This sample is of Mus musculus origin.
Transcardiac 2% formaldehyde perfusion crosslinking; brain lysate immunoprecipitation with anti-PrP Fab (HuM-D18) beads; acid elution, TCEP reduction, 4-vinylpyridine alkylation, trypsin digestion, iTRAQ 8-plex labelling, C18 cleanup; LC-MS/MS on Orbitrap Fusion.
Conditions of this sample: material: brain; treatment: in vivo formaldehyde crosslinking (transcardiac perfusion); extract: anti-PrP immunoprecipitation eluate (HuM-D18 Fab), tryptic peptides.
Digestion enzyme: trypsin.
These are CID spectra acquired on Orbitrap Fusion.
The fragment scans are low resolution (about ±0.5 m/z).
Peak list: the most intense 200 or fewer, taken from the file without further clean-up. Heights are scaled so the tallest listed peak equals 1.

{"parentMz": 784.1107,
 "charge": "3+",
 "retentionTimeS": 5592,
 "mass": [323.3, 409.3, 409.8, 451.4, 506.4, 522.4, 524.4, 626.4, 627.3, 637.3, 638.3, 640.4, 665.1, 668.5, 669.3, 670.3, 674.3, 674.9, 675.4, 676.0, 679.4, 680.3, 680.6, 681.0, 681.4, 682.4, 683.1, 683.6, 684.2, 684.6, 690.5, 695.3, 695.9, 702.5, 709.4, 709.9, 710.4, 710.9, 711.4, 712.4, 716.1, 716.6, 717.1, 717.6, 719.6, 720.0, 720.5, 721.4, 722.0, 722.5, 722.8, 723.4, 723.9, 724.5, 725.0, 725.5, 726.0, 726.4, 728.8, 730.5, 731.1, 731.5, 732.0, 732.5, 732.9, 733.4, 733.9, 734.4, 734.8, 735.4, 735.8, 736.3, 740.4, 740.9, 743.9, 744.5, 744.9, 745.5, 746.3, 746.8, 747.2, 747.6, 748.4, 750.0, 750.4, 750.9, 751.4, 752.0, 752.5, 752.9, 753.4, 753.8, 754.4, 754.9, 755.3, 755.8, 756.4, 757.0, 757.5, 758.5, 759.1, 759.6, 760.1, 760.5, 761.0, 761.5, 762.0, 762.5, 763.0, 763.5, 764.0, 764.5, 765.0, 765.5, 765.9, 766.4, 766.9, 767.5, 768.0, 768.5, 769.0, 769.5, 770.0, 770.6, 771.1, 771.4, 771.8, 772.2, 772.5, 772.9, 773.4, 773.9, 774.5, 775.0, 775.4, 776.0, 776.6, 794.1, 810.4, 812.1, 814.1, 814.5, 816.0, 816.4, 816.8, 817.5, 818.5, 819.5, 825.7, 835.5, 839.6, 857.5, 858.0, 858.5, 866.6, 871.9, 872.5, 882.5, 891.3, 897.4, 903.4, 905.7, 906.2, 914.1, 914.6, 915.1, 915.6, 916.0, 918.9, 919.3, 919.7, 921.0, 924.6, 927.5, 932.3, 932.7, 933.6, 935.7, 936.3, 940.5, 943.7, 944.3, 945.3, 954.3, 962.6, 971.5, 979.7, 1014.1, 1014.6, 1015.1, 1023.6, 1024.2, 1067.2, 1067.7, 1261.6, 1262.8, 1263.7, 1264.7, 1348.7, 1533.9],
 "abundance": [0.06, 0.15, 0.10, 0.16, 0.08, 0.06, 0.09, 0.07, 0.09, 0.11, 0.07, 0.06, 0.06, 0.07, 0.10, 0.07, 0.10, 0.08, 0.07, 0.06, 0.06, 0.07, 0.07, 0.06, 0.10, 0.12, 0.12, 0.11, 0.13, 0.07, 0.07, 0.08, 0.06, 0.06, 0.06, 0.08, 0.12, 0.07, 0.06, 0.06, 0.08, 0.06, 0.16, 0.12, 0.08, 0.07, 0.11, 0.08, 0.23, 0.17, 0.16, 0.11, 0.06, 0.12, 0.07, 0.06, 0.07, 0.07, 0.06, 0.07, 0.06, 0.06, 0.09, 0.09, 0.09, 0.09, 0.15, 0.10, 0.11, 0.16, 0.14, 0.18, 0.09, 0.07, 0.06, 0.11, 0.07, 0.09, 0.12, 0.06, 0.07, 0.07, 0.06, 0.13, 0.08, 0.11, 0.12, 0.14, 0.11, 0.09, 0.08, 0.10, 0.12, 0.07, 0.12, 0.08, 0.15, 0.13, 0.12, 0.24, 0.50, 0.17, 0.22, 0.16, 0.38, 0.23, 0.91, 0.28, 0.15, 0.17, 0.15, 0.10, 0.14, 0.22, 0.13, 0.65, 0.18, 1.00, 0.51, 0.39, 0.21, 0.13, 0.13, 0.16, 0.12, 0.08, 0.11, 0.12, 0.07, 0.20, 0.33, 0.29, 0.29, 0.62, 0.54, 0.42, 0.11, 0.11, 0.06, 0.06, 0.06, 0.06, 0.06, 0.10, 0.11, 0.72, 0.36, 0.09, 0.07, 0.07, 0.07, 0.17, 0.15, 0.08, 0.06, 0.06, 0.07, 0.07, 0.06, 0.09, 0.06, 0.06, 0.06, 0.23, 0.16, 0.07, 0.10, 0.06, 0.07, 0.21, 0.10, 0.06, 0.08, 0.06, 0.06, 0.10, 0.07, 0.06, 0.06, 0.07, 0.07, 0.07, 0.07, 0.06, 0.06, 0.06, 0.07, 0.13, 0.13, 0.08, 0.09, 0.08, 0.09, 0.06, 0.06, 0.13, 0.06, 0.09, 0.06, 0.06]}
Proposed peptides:
- SVHSLISDFK(+304.21)DPPTAK(+304.21): confident, 99%
Molecular formula: C92[13C]14H172N26[15N]2O31 | Bond coverage: 10 of 15 | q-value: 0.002 | From protein: Syntaxin-binding protein 1 (Stxbp1, O08599) | Protein's organism: Mus musculus | Observed mass: 2349.310 Da | Order taken from the database: S1-H3, S4-L5, F9-K10, P13-T14
Annotated peaks:
m/z 451.4: y1+
m/z 522.4: y2+
m/z 524.4: b5+
m/z 637.3: b6+
m/z 709.9: b10++
m/z 720.5: y4+
m/z 724.5: b7+
m/z 756.4: y8++
m/z 767.5: b11++
m/z 814.1: y9++
m/z 817.5: y5+
m/z 818.5: y5+ isotope
m/z 839.6: b8+
m/z 857.5: y10++
m/z 914.1: y11++
m/z 1014.1: y13++
m/z 1533.9: b11+